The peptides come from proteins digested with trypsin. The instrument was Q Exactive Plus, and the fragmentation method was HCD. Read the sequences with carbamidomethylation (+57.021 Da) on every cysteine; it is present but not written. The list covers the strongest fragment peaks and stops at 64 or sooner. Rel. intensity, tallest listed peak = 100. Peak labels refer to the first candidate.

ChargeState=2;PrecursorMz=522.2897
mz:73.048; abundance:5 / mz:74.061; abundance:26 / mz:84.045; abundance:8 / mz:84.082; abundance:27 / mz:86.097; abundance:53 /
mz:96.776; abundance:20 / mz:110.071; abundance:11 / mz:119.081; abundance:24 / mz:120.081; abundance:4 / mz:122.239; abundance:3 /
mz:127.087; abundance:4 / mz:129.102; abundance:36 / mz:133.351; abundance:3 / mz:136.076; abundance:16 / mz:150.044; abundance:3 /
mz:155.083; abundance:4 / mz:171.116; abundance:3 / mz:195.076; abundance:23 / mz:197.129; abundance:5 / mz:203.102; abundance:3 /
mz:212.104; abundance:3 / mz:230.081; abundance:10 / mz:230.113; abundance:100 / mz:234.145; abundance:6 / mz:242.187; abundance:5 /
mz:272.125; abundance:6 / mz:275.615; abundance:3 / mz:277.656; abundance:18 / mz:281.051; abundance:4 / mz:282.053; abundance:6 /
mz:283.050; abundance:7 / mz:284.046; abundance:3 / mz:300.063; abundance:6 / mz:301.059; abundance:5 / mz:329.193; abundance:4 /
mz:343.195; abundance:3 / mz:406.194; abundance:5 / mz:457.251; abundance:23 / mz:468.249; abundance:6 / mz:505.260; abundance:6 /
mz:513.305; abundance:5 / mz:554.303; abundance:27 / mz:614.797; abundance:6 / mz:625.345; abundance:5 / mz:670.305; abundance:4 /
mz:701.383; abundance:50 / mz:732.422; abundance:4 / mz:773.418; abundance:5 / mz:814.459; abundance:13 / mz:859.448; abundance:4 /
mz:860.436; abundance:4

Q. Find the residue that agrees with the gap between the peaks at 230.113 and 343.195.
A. Observed 113.082, residue mass 113.084, matched to leucine or isoleucine (L/I).

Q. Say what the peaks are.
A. 234.145 y2 +SK | 406.194 y4 +GD | 505.260 y5 +V | 701.383 y7 +PV | 814.459 y8 +I | 230.113 b2 +TQ | 343.195 b3 +I | 129.102 y1-H2O | 212.104 b2-H2O | 74.061 a1 | 197.129 internal PV | 272.125 internal VGD | 84.045 Imm-Q-NH3 | 84.082 Imm-K-NH3 | 86.097 Imm-L/I

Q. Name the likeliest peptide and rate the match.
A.
  TQIPVVGDSK (confidence 99%)
Looks chimeric with: LKDGVLTESGSHSFAPGAGPR, 4+, precursor 521.52. Ions: 242.187 b2 | 329.193 y3 | 457.251 y5 | 513.305 b5 | 554.303 y6 | 625.345 y7